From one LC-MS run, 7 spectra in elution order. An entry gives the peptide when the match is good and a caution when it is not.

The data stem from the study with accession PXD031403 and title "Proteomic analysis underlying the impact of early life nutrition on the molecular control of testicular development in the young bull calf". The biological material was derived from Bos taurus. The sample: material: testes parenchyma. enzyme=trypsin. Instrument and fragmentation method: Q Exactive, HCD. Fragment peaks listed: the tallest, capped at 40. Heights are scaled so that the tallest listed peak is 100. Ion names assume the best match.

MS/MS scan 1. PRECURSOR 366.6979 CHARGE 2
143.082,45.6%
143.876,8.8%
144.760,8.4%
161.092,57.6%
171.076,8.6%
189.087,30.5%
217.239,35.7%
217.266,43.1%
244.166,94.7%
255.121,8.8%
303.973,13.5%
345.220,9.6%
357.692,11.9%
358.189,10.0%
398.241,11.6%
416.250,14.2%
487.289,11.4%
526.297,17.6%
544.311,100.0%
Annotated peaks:
y_2: 244.166
y_4: 416.250
y_5: 487.289
y_6: 544.311
b_2: 189.087
y_4-H2O: 398.241
y_6-H2O: 526.297
b_2-H2O: 171.076
a_2: 161.092
p-H2O++: 357.692
p-NH3++: 358.189
int(AA): 143.082
Best candidate: STGAATPK, 99%
Precursor neutral mass: 731.381 Da

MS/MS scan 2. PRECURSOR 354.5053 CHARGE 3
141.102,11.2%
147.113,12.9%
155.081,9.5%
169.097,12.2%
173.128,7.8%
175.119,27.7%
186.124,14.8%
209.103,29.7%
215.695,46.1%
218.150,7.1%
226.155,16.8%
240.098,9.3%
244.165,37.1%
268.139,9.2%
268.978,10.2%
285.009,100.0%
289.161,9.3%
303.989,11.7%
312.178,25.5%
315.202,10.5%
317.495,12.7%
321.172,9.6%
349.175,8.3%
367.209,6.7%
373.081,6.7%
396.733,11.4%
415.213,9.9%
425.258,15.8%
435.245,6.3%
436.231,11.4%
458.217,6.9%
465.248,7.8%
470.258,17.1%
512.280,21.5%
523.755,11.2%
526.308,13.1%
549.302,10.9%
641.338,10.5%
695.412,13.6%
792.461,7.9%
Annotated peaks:
y_1: 175.119
y_2: 312.178
y_3: 425.258
y_4: 526.308
y_5: 641.338
y_5++: 321.172
y_7-NH3++: 458.217
b_2-H2O: 240.098
Best candidate: EQYDTIHR, 99%
Protein match: Pre-mRNA-splicing factor CWC22 homolog (CWC22, A0AAA9SDU1); Precursor neutral mass: 1060.494 Da

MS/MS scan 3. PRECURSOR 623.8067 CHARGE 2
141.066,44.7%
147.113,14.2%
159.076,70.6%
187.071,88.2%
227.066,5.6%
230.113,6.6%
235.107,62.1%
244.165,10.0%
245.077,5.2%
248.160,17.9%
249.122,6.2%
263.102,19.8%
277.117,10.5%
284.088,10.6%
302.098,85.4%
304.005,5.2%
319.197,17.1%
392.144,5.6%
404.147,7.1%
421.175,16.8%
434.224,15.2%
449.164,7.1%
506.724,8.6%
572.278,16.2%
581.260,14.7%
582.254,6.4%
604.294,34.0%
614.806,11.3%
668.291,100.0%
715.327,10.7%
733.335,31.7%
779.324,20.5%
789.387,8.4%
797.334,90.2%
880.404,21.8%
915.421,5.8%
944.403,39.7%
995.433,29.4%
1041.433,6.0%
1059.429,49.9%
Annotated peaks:
y_1: 147.113
y_2: 244.165
y_7: 789.387
b_2-NH3: 227.066
p-H2O++: 614.806
Best candidate: ENTLHSYGTPK, 90%
Protein match: TRIO and F-actin binding protein (TRIOBP, F6RV75); Precursor neutral mass: 1245.599 Da
Probable co-eluting peptide: GEDFESM[Oxidation]DATK [z=2] - b_2 187.071, y_2 248.160, b_3 302.098, y_3 319.197, y_4 434.224, b_4 449.164, y_5 581.260, y_6 668.291, y_7 797.334, y_8 944.403, y_9 1059.429

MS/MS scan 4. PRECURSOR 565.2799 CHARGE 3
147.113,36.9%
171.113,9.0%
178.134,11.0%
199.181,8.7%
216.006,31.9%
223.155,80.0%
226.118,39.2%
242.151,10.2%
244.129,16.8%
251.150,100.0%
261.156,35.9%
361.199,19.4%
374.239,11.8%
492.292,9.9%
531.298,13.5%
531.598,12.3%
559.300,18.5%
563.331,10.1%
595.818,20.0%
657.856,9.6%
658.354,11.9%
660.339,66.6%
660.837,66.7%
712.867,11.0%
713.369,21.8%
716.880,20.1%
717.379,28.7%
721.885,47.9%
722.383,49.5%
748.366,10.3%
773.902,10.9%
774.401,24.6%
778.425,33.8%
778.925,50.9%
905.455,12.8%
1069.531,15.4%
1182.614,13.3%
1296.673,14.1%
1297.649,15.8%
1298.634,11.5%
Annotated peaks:
y_1: 147.113
y_13++: 748.366
y_14+++: 531.598
a_2: 171.113
a_3: 242.151
Best candidate: TPAQFDAEELRAAM[Oxidation]K, 60%
Precursor neutral mass: 1692.818 Da

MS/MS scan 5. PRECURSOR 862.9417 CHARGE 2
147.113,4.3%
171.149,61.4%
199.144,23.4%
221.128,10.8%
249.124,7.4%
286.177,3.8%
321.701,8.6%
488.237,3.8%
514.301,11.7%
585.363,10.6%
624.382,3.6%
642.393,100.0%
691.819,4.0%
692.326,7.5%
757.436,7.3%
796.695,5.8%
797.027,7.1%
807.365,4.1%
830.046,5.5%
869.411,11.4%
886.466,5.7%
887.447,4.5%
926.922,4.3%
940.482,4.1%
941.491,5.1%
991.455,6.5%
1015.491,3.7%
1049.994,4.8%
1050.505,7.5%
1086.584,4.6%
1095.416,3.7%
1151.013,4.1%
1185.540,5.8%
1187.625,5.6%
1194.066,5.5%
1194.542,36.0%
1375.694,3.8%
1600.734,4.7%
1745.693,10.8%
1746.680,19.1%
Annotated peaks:
y_1: 147.113
y_5: 585.363
y_7: 757.436
y_11: 1187.625
y_13: 1375.694
b_2: 249.124
a_2: 221.128
Best candidate: TFTSTSNTQATPDLLK, 90%
Protein match: Cingulin like 1 (CGNL1, G5E5V6); Precursor neutral mass: 1723.869 Da

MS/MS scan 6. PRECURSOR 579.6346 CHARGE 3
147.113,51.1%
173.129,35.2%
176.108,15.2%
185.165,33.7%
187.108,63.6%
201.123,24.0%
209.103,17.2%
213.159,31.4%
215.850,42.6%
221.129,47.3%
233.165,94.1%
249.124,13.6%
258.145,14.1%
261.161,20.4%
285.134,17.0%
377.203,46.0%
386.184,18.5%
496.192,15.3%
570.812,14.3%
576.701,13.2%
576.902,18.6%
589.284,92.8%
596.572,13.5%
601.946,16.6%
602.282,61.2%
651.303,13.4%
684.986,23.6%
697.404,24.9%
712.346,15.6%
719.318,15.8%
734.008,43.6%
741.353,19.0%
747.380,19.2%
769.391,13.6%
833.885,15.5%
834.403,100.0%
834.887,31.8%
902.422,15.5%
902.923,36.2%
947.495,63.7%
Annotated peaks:
y_4++: 285.134
y_12++: 712.346
b_2: 201.123
a_2: 173.129
Best candidate: SLLALEAFHVSHPC[Carbamidomethyl]R, 60%
Precursor neutral mass: 1735.882 Da

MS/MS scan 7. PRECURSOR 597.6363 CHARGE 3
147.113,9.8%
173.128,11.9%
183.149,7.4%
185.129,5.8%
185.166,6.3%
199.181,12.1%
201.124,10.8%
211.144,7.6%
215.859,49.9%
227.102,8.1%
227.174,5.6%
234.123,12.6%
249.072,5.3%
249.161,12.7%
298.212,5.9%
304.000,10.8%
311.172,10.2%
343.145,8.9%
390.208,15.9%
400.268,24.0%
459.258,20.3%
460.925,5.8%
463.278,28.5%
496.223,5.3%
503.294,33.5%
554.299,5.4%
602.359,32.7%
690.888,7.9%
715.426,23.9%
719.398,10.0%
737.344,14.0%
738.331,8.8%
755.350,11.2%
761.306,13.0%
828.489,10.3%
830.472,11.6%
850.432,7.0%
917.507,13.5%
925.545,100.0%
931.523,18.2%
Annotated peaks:
y_3: 390.208
y_4: 503.294
y_5: 602.359
y_7: 830.472
y_8: 931.523
b_7: 761.306
a_2: 234.123
Best candidate: NFGTDPEVTDLVLNTR, 90%
Protein match: Carboxypeptidase D (CPD, E1BLR9); Precursor neutral mass: 1789.887 Da